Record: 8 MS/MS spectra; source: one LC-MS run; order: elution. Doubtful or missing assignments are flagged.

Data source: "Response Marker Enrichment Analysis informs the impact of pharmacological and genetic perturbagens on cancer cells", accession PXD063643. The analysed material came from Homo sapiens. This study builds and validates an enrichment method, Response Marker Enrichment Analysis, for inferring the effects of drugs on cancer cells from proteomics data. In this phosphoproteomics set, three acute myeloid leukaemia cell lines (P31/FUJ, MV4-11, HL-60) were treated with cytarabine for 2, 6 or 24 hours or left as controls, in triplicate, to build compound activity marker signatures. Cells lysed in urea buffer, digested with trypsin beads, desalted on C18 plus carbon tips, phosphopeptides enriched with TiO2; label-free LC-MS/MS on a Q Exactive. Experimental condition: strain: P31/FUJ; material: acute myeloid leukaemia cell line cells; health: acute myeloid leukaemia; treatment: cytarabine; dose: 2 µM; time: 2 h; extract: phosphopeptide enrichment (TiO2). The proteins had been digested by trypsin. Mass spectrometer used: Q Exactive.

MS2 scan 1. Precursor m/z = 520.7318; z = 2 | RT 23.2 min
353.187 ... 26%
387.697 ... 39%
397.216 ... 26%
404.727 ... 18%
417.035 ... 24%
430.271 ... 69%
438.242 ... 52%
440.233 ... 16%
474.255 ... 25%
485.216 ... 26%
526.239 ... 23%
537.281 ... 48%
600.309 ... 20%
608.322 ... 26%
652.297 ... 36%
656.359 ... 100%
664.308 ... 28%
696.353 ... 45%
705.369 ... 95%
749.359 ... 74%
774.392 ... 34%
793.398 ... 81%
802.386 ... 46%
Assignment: APS(+79.97)PASFQR
Certainty: confident
Calculated monoisotopic mass: 1039.4488 Da; Protein's organism: Homo sapiens; Neutral mass: 1039.449 Da; Order not shown by the fragments: P2-S3, S6-R9
Interpreted peaks:
ion	m/z
y6	705.369
y4	537.281
y7-H3PO4++	387.697
y7-H3PO4	774.392
y5	608.322
y6++	353.187
y8++	485.216

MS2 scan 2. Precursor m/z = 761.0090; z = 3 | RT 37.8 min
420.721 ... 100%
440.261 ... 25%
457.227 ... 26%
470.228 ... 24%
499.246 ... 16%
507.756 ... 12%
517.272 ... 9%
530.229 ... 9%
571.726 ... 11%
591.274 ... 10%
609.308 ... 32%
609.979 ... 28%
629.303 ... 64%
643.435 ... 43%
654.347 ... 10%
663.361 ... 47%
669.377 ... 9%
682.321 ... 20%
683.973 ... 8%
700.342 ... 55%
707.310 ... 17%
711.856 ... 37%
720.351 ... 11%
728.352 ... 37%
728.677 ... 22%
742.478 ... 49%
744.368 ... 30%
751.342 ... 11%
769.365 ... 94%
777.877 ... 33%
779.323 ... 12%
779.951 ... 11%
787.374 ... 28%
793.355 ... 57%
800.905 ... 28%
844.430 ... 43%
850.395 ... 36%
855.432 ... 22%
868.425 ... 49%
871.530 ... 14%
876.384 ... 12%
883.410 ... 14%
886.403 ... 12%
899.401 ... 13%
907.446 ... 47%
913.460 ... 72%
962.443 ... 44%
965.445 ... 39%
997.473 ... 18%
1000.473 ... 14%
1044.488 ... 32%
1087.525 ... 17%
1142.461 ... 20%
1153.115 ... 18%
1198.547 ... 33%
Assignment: none found
Neutral mass: 2280.005 Da

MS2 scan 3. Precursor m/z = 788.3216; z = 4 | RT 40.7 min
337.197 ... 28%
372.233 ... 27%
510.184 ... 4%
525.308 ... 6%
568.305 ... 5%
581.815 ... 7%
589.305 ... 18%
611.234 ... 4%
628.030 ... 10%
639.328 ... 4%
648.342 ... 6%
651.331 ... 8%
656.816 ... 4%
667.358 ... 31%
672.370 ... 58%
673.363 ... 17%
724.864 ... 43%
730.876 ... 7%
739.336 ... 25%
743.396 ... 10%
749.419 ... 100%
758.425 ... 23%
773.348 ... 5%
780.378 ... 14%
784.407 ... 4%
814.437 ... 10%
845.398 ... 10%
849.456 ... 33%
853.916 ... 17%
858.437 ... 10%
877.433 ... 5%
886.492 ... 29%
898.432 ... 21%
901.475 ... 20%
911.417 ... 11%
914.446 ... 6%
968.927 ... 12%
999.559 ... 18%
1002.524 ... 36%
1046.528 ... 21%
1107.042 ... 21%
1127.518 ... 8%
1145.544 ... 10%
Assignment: KSGVS(+79.97)SDNEDDDDEEDGNYLHPSLFASK
Certainty: unlikely
Runners-up: KS(+79.97)GVSSDNEDDDDEEDGNYLHPSLFASK (unlikely); KSGVSS(+79.97)DNEDDDDEEDGNYLHPSLFASK (unlikely)
Localization is not certain.
Protein's organism: Homo sapiens; Neutral mass: 3149.257 Da
Interpreted peaks, assuming the first:
ion	m/z
y7	749.419
y13++	724.864
y12++	667.358
y8	886.492
y9	999.559
y15++	853.916
y14-H2O++	780.378
y17++	968.927
y16++	911.417
y15-NH3++	845.398
y10++	581.815

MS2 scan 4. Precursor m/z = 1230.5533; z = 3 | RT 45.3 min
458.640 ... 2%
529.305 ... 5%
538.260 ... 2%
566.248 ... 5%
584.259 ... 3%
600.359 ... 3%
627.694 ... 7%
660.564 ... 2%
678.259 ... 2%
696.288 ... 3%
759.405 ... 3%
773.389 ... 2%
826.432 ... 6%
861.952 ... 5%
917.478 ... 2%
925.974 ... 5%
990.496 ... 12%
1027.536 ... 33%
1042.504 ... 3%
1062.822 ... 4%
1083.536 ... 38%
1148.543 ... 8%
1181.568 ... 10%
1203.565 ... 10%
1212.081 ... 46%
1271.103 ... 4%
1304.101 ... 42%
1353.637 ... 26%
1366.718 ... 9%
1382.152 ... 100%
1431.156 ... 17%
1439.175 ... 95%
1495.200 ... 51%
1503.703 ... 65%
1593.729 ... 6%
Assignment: no confident match
Neutral mass: 3688.638 Da

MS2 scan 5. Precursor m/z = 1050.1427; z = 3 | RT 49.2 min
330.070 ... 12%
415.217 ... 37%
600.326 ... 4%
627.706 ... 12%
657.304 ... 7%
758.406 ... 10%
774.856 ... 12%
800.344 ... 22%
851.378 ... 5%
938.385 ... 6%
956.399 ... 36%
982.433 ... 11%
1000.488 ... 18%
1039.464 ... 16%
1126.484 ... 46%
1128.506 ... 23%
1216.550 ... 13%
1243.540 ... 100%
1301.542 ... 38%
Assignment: no confident match
Neutral mass: 3147.406 Da

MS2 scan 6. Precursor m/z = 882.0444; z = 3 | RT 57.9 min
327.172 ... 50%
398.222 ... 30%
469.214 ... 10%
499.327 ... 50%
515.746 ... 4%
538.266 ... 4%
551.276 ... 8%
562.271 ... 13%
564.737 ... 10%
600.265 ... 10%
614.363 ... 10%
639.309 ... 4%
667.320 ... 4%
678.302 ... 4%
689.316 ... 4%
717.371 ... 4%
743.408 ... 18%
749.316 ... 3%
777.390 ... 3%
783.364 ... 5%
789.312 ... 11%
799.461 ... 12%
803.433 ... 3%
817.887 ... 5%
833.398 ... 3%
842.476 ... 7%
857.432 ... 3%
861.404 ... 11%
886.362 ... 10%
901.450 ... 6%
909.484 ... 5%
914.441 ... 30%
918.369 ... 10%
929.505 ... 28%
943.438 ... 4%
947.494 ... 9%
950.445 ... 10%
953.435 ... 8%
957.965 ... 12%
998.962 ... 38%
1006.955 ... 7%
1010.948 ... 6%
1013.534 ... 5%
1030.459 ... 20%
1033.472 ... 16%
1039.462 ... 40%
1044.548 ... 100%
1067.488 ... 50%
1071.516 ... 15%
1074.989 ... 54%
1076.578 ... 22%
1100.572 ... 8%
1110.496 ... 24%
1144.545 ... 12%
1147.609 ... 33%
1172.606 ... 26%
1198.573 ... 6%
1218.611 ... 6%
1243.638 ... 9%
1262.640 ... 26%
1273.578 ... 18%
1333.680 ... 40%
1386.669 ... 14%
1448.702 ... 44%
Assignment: no confident match
Neutral mass: 2643.111 Da

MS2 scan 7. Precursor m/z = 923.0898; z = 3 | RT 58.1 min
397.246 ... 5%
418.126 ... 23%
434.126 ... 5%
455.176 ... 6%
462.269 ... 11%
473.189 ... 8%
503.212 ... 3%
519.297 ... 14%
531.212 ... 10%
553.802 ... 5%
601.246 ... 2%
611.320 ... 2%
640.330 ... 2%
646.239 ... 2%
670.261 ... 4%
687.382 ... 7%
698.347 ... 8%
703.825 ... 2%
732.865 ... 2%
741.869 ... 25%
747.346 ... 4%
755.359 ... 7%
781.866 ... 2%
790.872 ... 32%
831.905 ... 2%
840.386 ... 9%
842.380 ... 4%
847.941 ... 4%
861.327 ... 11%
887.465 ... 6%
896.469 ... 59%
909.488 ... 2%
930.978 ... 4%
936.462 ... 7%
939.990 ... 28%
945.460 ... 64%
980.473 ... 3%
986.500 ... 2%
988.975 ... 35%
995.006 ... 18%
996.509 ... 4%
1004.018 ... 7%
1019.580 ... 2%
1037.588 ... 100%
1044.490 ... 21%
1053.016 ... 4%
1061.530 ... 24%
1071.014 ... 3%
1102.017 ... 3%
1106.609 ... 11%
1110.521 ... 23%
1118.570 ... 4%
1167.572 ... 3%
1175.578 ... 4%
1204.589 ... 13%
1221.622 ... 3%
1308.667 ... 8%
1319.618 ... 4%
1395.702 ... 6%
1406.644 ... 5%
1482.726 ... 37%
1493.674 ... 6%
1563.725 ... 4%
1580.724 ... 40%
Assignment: no reliable match
Neutral mass: 2766.248 Da

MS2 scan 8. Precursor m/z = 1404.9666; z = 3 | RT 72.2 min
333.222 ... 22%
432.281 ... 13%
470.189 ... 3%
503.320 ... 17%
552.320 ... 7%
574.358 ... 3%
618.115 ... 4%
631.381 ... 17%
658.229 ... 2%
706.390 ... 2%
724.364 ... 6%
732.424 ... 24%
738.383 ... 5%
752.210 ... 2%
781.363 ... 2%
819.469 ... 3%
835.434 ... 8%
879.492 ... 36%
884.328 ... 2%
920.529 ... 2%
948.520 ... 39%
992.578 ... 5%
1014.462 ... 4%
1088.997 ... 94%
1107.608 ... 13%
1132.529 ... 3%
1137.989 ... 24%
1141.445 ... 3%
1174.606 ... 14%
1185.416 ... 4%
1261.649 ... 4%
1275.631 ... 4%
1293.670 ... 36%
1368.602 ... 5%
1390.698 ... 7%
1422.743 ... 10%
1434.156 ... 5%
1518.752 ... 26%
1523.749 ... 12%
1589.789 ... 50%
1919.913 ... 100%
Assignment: no confident match
Neutral mass: 4211.878 Da